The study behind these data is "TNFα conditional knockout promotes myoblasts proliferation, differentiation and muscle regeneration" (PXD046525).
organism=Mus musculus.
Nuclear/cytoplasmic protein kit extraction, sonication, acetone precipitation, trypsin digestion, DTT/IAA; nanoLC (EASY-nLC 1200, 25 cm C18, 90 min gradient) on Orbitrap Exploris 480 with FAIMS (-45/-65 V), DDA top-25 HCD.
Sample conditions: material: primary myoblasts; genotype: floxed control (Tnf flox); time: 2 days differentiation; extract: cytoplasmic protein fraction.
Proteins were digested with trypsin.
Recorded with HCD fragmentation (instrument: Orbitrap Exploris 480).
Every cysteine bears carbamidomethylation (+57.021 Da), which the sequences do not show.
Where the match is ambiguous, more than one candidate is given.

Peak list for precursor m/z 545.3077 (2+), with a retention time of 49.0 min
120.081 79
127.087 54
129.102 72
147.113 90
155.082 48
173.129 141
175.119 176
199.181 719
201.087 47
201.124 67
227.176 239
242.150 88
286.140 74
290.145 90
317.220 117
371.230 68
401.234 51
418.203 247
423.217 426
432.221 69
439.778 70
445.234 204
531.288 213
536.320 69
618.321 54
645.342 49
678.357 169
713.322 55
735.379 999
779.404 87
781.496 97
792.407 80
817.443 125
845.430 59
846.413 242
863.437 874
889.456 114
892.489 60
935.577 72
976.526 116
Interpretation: LLQGFIQDR
Est. probability: 99%
PTMs: none; Chemical formula: C49H80N14O14; Calculated monoisotopic mass: 1088.5978 Da; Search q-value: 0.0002; Peptide ends: one end was not made by the enzyme
Assignments: y1 175.119 | y2 290.145 | y3 418.203 | y4 531.288 | y5 678.357 | y6 735.379 | y7 863.437 | y7++ 432.221 | y8 976.526 | b2 227.176 | y7-H2O 845.430 | y7-NH3 846.413 | y7-H2O++ 423.217 | a2 199.181 | int LQ 242.150 | immonium F 120.081